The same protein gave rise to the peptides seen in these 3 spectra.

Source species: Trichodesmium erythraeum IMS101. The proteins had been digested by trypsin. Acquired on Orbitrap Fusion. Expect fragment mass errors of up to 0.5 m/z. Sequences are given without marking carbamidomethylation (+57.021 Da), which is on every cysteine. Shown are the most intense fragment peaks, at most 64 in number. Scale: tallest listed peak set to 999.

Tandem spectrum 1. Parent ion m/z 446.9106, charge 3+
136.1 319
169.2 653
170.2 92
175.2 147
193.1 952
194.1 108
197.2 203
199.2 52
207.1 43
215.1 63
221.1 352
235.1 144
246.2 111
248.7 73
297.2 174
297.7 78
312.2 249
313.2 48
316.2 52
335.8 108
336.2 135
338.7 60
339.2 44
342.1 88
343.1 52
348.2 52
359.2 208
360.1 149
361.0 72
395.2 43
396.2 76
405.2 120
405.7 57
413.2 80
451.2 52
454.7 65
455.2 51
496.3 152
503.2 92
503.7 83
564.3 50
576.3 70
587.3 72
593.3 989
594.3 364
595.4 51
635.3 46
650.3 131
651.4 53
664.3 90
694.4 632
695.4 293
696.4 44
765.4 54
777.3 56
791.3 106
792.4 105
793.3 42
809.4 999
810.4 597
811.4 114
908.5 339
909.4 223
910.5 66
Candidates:
1) GYLPVDTPHIAR (prob. 99%)
Peak identities: {"y1": 175.2, "y2": 246.2, "y3": 359.2, "y4": 496.3, "y4 2+": 248.7, "y5": 593.3, "y5 2+": 297.2, "y6": 694.4, "y7": 809.4, "y7 2+": 405.2, "y8": 908.5, "y8 2+": 454.7, "y9 2+": 503.2, "y9 3+": 336.2, "b2": 221.1, "y3-NH3": 342.1, "y5-NH3": 576.3, "y6-H2O 2+": 338.7, "y7-H2O 2+": 396.2, "b3-H2O": 316.2, "a2": 193.1, "immonium Y": 136.1, "y5 13C": 594.3, "y6 13C": 695.4, "y7 13C": 810.4, "y8 13C": 909.4}

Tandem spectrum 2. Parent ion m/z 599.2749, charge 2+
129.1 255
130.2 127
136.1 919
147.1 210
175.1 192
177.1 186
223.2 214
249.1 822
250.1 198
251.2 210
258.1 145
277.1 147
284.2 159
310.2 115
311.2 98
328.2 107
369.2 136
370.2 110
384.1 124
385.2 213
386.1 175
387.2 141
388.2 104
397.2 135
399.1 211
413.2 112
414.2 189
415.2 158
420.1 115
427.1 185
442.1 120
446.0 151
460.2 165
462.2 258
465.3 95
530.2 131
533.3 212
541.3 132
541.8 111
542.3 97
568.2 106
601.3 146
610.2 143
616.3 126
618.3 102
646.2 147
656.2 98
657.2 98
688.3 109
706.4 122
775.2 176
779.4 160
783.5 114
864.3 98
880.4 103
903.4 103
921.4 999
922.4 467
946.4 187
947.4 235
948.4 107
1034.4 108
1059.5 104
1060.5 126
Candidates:
1) YIGSDEAWEK (prob. 99%)
Peak identities: {"y1": 147.1, "y3": 462.2, "y4": 533.3, "y7": 864.3, "y8": 921.4, "y9": 1034.4, "b2": 277.1, "y1-H2O": 129.1, "y2-H2O": 258.1, "y8-H2O": 903.4, "a2": 249.1}

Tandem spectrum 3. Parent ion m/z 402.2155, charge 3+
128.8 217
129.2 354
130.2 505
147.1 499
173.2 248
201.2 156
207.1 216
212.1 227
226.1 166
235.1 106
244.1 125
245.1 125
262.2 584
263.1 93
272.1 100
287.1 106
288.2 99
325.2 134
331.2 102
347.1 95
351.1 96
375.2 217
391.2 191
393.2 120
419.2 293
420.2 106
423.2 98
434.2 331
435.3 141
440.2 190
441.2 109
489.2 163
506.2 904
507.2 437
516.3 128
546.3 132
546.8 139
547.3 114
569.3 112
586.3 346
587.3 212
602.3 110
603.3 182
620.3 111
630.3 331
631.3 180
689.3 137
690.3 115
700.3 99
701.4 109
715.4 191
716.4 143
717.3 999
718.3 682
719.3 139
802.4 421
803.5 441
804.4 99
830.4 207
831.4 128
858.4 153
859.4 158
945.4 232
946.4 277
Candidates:
1) LSFRDPNLDK (prob. 99%)
Peak identities: {"y1": 147.1, "y2": 262.2, "y3": 375.2, "y4": 489.2, "y5": 586.3, "y6": 701.4, "y6 2+": 351.1, "y9 2+": 546.8, "b2": 201.2, "b7": 830.4, "y2-H2O": 244.1, "y5-NH3": 569.3, "a2": 173.2, "b7 13C": 831.4}

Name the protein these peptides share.
Threonine--tRNA ligase (thrS, Q115S7).

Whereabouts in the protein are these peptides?
GYLPVDTPHIAR (249-260), LSFRDPNLDK (387-396), YIGSDEAWEK (397-406).

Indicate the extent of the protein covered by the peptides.
5% coverage, from 32 of 608 residues.